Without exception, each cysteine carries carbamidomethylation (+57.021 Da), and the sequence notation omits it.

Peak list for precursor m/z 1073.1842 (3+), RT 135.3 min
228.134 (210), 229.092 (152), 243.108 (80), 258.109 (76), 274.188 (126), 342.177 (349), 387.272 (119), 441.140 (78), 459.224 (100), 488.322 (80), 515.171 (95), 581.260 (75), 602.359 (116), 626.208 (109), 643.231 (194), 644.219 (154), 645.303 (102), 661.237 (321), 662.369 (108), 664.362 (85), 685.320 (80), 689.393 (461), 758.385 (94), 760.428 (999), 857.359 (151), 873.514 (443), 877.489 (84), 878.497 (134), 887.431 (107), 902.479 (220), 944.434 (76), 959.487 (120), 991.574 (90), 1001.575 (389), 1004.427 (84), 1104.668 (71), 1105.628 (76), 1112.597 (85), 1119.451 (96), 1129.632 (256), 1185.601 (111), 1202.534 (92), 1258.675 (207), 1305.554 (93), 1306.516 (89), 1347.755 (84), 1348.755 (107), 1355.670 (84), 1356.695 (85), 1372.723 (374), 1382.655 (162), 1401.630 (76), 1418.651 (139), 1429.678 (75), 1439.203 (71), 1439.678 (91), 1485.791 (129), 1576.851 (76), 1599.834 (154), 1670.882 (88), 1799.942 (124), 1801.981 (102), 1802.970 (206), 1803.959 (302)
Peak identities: 274.188 = y2 +VR | 387.272 = y3 +L | 488.322 = y4 +T | 602.359 = y5 +N | 689.393 = y6 +S | 760.428 = y7 +A | 873.514 = y8 +I | 1001.575 = y9 +Q | 1129.632 = y10 +Q | 1258.675 = y11 +E | 1372.723 = y12 +N | 1485.791 = y13 +L | 1599.834 = y14 +N | 1670.882 = y15 +A | 1799.942 = y16 +E | 661.237 = b6 | 857.359 = b8 +PV | 1004.427 = b9 +F | 1119.451 = b10 +D | 1305.554 = b11 +W | 1112.597 = y10-NH3 | 1355.670 = y12-NH3 | 515.171 = b5-H2O | 643.231 = b6-H2O | 644.219 = b6-NH3 | 228.134 = int NL | 243.108 = int NQ | 258.109 = int EQ | 342.177 = int NLN | 459.224 = int PVFD | 645.303 = int PVFDW | 758.385 = int PVFDWI
Suggested sequence: EDSSNQPVFDWIEANLNEQQIASNTLVR - 99%
PTMs: none | Precursor error: -0.5 ppm | Explained intensity: 65% | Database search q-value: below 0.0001 | Precursor neutral mass: 3216.531 Da | Residues the ladder does not order: E1-Q6, P7-V8, V27-R28

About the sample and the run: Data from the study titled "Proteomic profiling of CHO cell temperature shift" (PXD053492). The biological source of the sample is Cricetulus griseus. Sample conditions: strain: CHO-K1 (monoclonal antibody producing); material: cells; medium: SFM-II; treatment: 37 °C (no shift). The peptides result from digestion with trypsin. MS/MS on Orbitrap Eclipse, fragmentation by HCD.